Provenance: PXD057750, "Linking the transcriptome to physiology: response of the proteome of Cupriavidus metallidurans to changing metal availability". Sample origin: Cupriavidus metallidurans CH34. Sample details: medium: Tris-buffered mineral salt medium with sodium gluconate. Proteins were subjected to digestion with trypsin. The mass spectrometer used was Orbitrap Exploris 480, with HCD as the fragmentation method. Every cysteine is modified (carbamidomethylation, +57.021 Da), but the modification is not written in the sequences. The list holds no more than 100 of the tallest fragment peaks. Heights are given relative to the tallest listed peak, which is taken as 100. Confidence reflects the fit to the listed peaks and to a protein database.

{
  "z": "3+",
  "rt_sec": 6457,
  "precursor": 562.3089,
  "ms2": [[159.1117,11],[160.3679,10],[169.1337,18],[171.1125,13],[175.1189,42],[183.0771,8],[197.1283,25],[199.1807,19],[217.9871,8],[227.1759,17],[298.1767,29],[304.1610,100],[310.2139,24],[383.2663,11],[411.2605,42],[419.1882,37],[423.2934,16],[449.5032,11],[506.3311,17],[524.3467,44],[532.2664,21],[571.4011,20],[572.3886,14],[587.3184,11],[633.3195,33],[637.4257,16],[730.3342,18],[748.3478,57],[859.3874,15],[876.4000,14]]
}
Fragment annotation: 175.1189 y1 +R, 304.1610 y2 +E, 419.1882 y3 +D, 532.2664 y4 +L, 633.3195 y5 +T, 748.3478 y6 +D, 876.4000 y7 +Q, 298.1767 b3 +TPV, 411.2605 b4 +L, 524.3467 b5 +I, 637.4257 b6 +L, 730.3342 y6-H2O, 859.3874 y7-NH3, 506.3311 b5-H2O, 171.1125 a2, 383.2663 a4, 169.1337 int(PV-CO), 197.1283 int(PV), 199.1807 int(LI-CO), 227.1759 int(LI), 310.2139 int(PVL), 423.2934 int(PVLI)
Candidates, best first:
1. TPVLILTAQDTLDER: 99%
Calculated monoisotopic mass: 1683.9043 Da; Precursor error: +0.3 ppm; Protein match: Two-component response regulator (Rmet_3585, Q1LHB9); Protein positions: 73-87; Observed mass: 1683.905 Da; Order not shown by the fragments: T1-V3, T7-A8